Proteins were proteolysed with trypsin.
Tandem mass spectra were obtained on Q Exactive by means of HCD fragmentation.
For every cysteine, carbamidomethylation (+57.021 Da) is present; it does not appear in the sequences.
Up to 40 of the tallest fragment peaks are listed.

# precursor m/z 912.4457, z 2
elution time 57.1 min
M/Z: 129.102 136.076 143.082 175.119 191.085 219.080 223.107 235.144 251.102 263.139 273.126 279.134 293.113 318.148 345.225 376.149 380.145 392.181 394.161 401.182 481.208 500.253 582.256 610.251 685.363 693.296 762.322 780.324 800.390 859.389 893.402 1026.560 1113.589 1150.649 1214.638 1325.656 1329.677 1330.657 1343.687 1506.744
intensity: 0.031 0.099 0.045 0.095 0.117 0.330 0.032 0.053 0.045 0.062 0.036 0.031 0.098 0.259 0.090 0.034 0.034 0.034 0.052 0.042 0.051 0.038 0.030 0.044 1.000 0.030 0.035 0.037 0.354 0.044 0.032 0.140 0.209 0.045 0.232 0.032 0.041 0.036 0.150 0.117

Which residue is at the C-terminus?
Arginine [R].

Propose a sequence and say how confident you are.
1. SMVYETSLLDPNEGIR (confidence 99%)

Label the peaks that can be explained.
Imm-Y 136.08, y(1) 175.12, a(2) 191.09, b(2) 219.08, int VY-CO 235.14, int VY 263.14, int YE 293.11, b(3) 318.15, y(3) 345.23, int YET-H2O 376.15, int VYE 392.18, int YET 394.16, b(4) 481.21, a(5) 582.26, b(5) 610.25, y(6) 685.36, b(6)-H2O 693.30, b(7)-H2O 780.32, y(7) 800.39, b(8)-H2O 893.40, y(9) 1026.56, y(10) 1113.59, y(11) 1214.64, y(12) 1343.69, y(13) 1506.74

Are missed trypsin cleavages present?
It has none.

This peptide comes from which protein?
Citrate synthase (PSYICH_LOCUS9593, A0A9P0GCZ5), residues 65 to 80 (other genes whose proteins hold it: 1).